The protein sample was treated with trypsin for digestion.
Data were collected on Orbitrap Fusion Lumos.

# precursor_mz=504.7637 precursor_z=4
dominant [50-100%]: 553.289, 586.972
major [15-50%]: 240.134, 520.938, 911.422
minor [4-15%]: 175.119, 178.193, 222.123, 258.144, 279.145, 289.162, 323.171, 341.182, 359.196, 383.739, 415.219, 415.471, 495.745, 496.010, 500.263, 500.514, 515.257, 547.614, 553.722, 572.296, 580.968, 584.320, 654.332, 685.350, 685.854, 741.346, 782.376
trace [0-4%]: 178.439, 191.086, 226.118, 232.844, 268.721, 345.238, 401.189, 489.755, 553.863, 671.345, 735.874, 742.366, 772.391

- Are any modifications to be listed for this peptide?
  The answer is no.

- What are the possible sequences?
  EKTPPRPQGQRPEPENR [0.99]

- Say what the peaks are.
  y1 (175.12) | y2 (289.16) | y4 (515.26) | y6 (741.35) | y11++ (654.33) | y13+++ (520.94) | y14++++ (415.22) | y15+++ (586.97) | b2 (258.14) | b3 (359.20) | y13-NH3++ (772.39) | b2-H2O (240.13) | b3-H2O (341.18) | precursor-H2O++++ (500.26) | precursor-NH3++++ (500.51) | PQ internal (226.12) | y14++++ M+1 (415.47)